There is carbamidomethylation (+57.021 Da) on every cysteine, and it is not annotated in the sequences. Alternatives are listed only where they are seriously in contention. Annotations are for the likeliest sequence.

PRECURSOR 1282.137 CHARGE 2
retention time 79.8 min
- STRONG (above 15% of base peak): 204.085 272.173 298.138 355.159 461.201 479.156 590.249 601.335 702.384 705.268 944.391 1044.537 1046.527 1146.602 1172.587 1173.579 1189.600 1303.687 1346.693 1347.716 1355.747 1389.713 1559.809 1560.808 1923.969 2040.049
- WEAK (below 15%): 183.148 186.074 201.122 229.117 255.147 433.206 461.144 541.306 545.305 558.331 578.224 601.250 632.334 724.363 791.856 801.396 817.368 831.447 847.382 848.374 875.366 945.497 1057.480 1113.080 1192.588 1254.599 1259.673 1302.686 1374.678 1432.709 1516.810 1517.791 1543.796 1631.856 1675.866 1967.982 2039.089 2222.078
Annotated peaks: 601.34 y5 | 702.38 y6 +T | 1189.60 y10 | 1302.69 y11 +L | 1389.71 y12 +S | 1559.81 y14 +GL | 1172.59 y10-NH3 | 272.17 a2 | 298.14 int(PAE) | 461.20 int(PAEY) | 705.27 int(PAEYED) | 1303.69 y11 M+1 | 1560.81 y14 M+1
Peptide call: WLPAEYEDGLSLPFGWTPGK[Carbamyl]TR [0.35]; another sequence or form [0.65]
Measured neutral mass: 2562.259 Da

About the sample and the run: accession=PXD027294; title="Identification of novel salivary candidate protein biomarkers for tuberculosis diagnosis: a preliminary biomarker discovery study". The sample material stems from Homo sapiens. enzyme=trypsin. Measured on Q Exactive (HCD).